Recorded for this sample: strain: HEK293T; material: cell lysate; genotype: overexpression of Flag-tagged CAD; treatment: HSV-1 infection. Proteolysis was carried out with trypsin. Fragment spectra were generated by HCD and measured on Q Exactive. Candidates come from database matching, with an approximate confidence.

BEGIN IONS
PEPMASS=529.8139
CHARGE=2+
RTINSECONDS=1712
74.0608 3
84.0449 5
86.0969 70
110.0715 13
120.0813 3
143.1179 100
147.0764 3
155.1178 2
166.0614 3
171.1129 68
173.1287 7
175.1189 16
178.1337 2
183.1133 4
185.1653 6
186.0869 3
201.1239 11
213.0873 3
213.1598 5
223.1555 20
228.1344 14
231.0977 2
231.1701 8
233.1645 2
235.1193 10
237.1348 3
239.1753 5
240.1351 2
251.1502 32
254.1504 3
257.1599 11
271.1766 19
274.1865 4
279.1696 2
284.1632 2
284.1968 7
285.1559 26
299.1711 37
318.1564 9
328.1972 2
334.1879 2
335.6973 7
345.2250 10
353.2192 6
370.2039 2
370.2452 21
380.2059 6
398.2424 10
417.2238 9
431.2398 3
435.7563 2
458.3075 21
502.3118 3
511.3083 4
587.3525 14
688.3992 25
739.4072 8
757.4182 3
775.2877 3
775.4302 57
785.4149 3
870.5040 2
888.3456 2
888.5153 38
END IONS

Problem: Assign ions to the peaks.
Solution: 175.12 -> y1, 274.19 -> y2, 345.23 -> y3, 458.31 -> y4, 587.35 -> y5, 688.40 -> y6, 775.43 -> y7, 888.52 -> y8, 171.11 -> b2, 284.20 -> b3, 257.16 -> y2-NH3, 328.20 -> y3-NH3, 335.70 -> y6-H2O 2+, 757.42 -> y7-H2O, 870.50 -> y8-H2O, 435.76 -> y8-H2O 2+, 353.22 -> b4-H2O, 143.12 -> a2, 173.13 -> internal LS-CO, 183.11 -> internal LS-H2O, 185.17 -> internal VL-CO, 201.12 -> internal LS, 213.09 -> internal TE-H2O, 213.16 -> internal VL, 231.10 -> internal TE, 74.06 -> Imm-T, 84.04 -> Imm-E-H2O, 86.10 -> Imm-L/I

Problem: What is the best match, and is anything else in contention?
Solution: AVLSTELAVR 0.99

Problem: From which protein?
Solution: Multifunctional protein CAD (CAD, P27708), residues 879 to 888.

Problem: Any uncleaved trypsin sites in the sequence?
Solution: No.

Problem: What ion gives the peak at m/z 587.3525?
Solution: Peak m/z 587.3525 -> y5: the last 5 residues (ELAVR), charge 1+.

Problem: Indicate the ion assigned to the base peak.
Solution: It is a2 at m/z 143.1179: the first 2 residues (AV), charge 1+, minus CO.